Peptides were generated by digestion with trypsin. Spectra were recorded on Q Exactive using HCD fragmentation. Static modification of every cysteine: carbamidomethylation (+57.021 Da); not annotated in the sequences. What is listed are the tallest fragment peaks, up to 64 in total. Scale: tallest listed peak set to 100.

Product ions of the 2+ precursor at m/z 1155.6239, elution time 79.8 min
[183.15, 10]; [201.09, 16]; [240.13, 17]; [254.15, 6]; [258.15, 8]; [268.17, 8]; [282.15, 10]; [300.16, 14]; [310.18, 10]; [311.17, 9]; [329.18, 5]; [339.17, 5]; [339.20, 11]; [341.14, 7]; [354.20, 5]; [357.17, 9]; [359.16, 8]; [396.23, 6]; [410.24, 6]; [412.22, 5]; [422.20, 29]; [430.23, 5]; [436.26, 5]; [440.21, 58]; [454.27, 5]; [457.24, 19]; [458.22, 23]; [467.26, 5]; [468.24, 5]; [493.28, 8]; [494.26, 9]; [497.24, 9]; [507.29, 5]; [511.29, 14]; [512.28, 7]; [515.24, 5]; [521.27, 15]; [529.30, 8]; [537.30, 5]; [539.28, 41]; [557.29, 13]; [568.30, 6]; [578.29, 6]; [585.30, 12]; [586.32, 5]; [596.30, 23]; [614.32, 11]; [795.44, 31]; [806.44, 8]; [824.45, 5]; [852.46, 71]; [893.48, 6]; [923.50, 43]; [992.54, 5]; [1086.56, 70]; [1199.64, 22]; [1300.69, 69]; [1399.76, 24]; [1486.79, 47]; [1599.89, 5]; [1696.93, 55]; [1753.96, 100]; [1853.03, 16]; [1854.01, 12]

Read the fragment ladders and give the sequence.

Given a precursor m/z of 1155.6239 and a charge of 2+, the neutral mass equals 2309.233 Da.

y-ion series, C-terminus onward, starting at 19.018 (water plus a proton):
y2 310.18: +291.16 = possibly K + Y (order not shown)
y3 457.24: +147.06 = F
y4 585.30: +128.06 = Q
y6 795.44: +210.14 = possibly L/I + P (order not shown)
y7 852.46: +57.02 = G
y8 923.50: +71.04 = A
y9 1086.56: +163.06 = Y
y10 1199.64: +113.08 = L/I
y11 1300.69: +101.05 = T
y12 1399.76: +99.07 = V
y13 1486.79: +87.03 = S
y15 1696.93: +210.14 = possibly L/I + P (order not shown)
y16 1753.96: +57.03 = G
y17 1853.03: +99.07 = V
MH+ minus the last y ion: 457.21 = an unresolved gap

Here is the b series, read from the N-terminus and starting from a proton (1.007):
b2 201.09: +200.08 = possibly A + E (order not shown)
b3 300.16: +99.07 = V
b4 357.17: +57.01 = G
b5 458.22: +101.05 = T
b6 557.29: +99.07 = V
b7 614.32: +57.03 = G
b9 824.45: +210.13 = possibly L/I + P (order not shown)
b? 1854.01: +1029.56 = an unresolved gap
Step from the last b ion to MH+ less water: 438.22 = an unresolved gap

Putting the steps together: <200.08>VGTVG<210.13>SVTLYAG<210.14>QF<291.16>. This is not a full sequence. Each L may be isoleucine.

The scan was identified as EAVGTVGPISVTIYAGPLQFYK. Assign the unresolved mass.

- EA: calculated 200.080, observed 200.08
- PI: calculated 210.137, observed 210.13
- PL: calculated 210.137, observed 210.14
- YK: calculated 291.158, observed 291.16
Peptide mass: 2309.231 Da (calculated).

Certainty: 99%
Peak assignments: 310.18 y2 +YK, 457.24 y3 +F, 585.30 y4 +Q, 795.44 y6 +PL, 852.46 y7 +G, 923.50 y8 +A, 1086.56 y9 +Y, 1199.64 y10 +I, 1300.69 y11 +T, 1399.76 y12 +V, 1486.79 y13 +S, 1696.93 y15 +PI, 1753.96 y16 +G, 1853.03 y17 +V, 201.09 b2 +EA, 300.16 b3 +V, 357.17 b4 +G, 458.22 b5 +T, 557.29 b6 +V, 614.32 b7 +G, 824.45 b9 +PI, 1854.01 b19, 282.15 b3-H2O, 339.17 b4-H2O, 440.21 b5-H2O, 539.28 b6-H2O, 596.30 b7-H2O, 806.44 b9-H2O, 893.48 b10-H2O, 992.54 b11-H2O, 329.18 a4, 430.23 a5, 529.30 a6, 240.13 int(VGT-H2O), 254.15 int(VGP), 258.15 int(VGT), 268.17 int(GPI), 339.20 int(PLQ)